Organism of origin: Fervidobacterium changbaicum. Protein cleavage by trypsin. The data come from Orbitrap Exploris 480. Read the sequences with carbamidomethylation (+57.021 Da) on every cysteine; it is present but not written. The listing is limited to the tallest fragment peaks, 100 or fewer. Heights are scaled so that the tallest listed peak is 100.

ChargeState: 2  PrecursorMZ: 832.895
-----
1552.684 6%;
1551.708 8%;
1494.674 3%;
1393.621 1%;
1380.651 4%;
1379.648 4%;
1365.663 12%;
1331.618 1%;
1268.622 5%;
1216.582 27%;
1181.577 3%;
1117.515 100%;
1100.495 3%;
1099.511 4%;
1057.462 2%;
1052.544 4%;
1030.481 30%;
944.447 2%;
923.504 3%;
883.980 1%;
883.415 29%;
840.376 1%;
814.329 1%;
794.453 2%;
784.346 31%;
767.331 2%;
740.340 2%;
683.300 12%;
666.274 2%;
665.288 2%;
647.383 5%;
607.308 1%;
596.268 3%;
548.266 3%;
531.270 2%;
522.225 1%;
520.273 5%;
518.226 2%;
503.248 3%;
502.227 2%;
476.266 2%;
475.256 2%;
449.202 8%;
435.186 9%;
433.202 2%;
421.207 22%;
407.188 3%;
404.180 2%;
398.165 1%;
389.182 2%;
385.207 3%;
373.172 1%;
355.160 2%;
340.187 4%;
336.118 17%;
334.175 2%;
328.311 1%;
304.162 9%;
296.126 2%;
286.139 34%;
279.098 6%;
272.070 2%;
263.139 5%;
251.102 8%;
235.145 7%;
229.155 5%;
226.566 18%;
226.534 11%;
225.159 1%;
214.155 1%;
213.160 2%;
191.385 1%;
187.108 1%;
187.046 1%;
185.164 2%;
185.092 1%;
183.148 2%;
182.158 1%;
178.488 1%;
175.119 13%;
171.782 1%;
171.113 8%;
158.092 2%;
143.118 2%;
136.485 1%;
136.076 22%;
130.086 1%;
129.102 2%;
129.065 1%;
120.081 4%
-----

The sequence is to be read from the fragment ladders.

Precursor m/z 832.895, charge 2+, neutral mass 1663.775 Da.

y ladder as read from the C-terminus, with water plus a proton (19.018) as the base:
y1 175.119: +156.101 = R
y2 304.162: +129.043 = E
y3 433.202: +129.040 = E
y4 596.268: +163.066 = Y
y5 683.300: +87.032 = S
y6 784.346: +101.046 = T
y7 883.415: +99.069 = V
y8 1030.481: +147.066 = F
y9 1117.515: +87.034 = S
y10 1216.582: +99.067 = V
y11 1379.648: +163.066 = Y
y12 1494.674: +115.026 = D
y13 1551.708: +57.034 = G
What remains between the final y ion and the whole peptide (MH+)? 113.07 = L/I

b ladder (N-terminus first), start = proton (1.007):
b2 171.113: +170.106 = a gap that fits A + V, or G + L/I (order open)
b3 286.139: +115.026 = D
b4 449.202: +163.063 = Y
b5 548.266: +99.064 = V

With a calculated mass of 1663.773 Da, IGDYVSFVTSYEER is the matched peptide. Caveat: nothing in these steps tells L from I.

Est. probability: 99%
What each peak is: 175.119 -> y1, 304.162 -> y2, 433.202 -> y3, 596.268 -> y4, 683.300 -> y5, 784.346 -> y6, 883.415 -> y7, 1030.481 -> y8, 1117.515 -> y9, 1216.582 -> y10, 1379.648 -> y11, 1494.674 -> y12, 1551.708 -> y13, 171.113 -> b2, 286.139 -> b3, 449.202 -> b4, 548.266 -> b5, 158.092 -> y1-NH3, 665.288 -> y5-H2O, 666.274 -> y5-NH3, 1099.511 -> y9-H2O, 1100.495 -> y9-NH3, 143.118 -> a2, 421.207 -> a4, 520.273 -> a5, 187.108 -> internal-VS, 235.145 -> internal-YV-CO, 251.102 -> internal-SY, 263.139 -> internal-YV, 279.098 -> internal-DY, 334.175 -> internal-VSF, 336.118 -> internal-GDY, 435.186 -> internal-GDYV, 120.081 -> imm. F, 136.076 -> imm. Y, 1380.651 -> y11 iso1